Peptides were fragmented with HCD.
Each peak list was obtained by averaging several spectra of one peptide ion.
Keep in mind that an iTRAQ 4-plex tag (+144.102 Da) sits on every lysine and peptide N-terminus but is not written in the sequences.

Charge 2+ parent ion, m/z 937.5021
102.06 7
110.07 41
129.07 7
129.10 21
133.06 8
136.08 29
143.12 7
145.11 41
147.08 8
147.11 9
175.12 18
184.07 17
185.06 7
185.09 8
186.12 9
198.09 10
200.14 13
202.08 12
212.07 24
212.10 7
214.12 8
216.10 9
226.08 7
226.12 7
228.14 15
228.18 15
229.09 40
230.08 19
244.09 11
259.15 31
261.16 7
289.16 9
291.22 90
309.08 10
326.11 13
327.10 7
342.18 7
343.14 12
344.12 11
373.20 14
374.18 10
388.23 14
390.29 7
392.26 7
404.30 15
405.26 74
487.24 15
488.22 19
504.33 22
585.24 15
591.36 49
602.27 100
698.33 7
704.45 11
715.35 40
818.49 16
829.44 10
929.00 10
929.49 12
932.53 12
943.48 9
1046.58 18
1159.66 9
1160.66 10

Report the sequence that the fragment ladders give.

Precursor at m/z 937.5021 and 2+, hence neutral mass 1872.990 Da.

The y ladder begins at 19.018 (water plus a proton) and is read from the C-terminus:
y1 291.22: +272.20 = K(+144.10)
y2 405.26: +114.04 = N
y3 504.33: +99.07 = V
y4 591.36: +87.03 = S
y5 704.45: +113.09 = L/I
y6 818.49: +114.04 = N
y7 932.53: +114.04 = N
y8 1046.58: +114.05 = N
y9 1159.66: +113.08 = L/I
MH+ - last y ion: 714.34 = a stretch of undetermined residues

Stepping through the b ions from the N-terminus, beginning from a proton (1.007):
b1 259.15: +258.14 = N with the terminal +144.10
b2 373.20: +114.05 = N
b3 487.24: +114.04 = N
b4 602.27: +115.03 = D
b5 715.35: +113.08 = L/I

Result: NNNDIINNNISVNK, 1872.990 Da (calculated). The ladders do not distinguish L from I.

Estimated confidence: confident, 99%
Peak assignments:
- cleaved tag, 145.11
- VN-CO internal, 186.12
- IN-CO internal, 200.14
- ND-CO internal, 202.08
- VN internal, 214.12
- IN internal, 228.14
- NN internal, 229.09
- ND internal, 230.08
- b(1), 259.15
- y(1), 291.22
- INN internal, 342.18
- NNN internal, 343.14
- NND internal, 344.12
- b(2), 373.20
- y(2)-NH3, 388.23
- y(2), 405.26
- b(3), 487.24
- y(3), 504.33
- b(4)-NH3, 585.24
- y(4), 591.36
- b(4), 602.27
- b(5)-NH3, 698.33
- y(5), 704.45
- b(5), 715.35
- y(6), 818.49
- prec-NH3++, 929.00
- prec-NH3++ isotope, 929.49
- y(7), 932.53
- y(8), 1046.58
- y(9), 1159.66
- y(9) isotope, 1160.66